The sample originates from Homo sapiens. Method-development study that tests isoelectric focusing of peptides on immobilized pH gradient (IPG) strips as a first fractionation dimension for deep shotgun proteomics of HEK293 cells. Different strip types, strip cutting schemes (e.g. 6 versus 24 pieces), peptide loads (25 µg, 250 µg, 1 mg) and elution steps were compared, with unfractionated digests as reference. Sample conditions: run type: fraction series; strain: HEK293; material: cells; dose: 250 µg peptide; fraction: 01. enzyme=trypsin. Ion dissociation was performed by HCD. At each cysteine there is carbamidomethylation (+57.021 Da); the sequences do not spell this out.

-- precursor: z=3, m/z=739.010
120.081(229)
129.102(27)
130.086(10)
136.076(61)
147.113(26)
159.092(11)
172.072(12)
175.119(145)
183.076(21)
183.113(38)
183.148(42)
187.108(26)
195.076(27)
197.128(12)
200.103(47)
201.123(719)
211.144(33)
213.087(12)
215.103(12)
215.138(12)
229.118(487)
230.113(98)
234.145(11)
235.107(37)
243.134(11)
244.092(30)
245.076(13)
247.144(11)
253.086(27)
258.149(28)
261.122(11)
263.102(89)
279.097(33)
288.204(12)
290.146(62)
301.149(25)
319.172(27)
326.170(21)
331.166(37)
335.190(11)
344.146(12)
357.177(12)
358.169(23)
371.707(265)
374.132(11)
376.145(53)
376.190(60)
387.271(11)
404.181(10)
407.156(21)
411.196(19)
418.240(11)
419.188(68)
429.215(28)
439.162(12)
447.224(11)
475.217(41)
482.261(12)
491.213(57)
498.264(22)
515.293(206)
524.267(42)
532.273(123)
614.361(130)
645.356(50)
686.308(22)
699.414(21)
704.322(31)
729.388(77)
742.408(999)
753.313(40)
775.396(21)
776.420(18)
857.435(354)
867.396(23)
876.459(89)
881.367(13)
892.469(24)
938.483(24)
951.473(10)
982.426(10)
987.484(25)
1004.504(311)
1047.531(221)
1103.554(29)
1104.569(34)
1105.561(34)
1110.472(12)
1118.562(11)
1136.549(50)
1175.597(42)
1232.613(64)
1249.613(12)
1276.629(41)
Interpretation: TQPYDVYDQVEFDVPVGSR with an M+1 precursor (highly likely)
Chemical formula: C99H144N24O34
Monoisotopic mass: 2213.0277 Da
Explained intensity: 22%
Bonds covered: 10 of 18
From protein: NADH dehydrogenase [ubiquinone] iron-sulfur protein 2, mitochondrial (NDUFS2, O75306)
Protein positions: 305-323
Taxon: Homo sapiens
Precursor neutral mass: 2214.008 Da (M+1 peak)
Order not fixed by the main ion series: T1-Q2, P3-V6, Y7-Q9, V10-E11, G17-S18
Annotation: 120.081 = imm. F | 136.076 = imm. Y | 175.119 = y1 | 213.087 = b2-NH3 | 230.113 = b2 | 258.149 = y5^2+ | 319.172 = y3 | 357.177 = internal QVE | 407.156 = internal YDQ | 418.240 = y4 | 475.217 = internal PYDV | 491.213 = internal VEFD | 498.264 = y5-NH3 | 515.293 = y5 | 614.361 = y6 | 686.308 = b6-H2O | 704.322 = b6 | 729.388 = y7 | 753.313 = internal PYDVYD | 876.459 = y8 | 987.484 = y9-H2O | 1104.569 = y10 | 1110.472 = b9